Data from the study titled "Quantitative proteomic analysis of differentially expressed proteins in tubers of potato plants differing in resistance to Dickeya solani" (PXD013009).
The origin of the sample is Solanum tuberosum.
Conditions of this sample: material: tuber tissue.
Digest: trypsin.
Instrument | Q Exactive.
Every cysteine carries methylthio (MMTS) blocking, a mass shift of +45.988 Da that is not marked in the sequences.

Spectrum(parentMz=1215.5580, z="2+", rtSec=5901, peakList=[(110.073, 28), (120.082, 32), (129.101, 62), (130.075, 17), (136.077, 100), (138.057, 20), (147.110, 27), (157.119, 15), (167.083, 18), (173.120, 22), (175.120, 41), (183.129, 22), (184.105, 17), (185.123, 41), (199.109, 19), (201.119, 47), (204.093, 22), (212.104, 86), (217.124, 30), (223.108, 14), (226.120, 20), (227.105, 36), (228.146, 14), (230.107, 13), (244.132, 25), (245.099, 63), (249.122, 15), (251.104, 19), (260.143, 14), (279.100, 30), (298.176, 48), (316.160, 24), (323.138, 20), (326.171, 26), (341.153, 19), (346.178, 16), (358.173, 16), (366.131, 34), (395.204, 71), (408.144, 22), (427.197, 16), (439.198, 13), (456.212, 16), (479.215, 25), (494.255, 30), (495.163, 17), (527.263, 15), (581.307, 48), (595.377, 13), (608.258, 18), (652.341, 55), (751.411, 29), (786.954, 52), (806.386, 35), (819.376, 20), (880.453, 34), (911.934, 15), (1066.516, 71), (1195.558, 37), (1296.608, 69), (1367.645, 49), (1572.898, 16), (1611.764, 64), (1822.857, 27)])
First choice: LSYDEPNPFATEGEEVASVGYR (very strong)
Mods: none
Error: -0.4 ppm
Measured neutral mass: 2429.101 Da
Peak labels: 120.082 imm. F | 136.077 imm. Y | 175.120 y1 | 212.104 int. PN | 223.108 int. SY-CO | 251.104 int. SY | 279.100 int. YD | 346.178 b3-H2O | 366.131 int. SYD | 395.204 y3 | 479.215 b4 | 527.263 int. PNPFA | 581.307 y5 | 608.258 b5 | 652.341 y6 | 751.411 y7 | 806.386 y15++ | 880.453 y8 | 911.934 y17++ | 1066.516 y10 | 1195.558 y11 | 1296.608 y12 | 1367.645 y13 | 1611.764 y15 | 1822.857 y17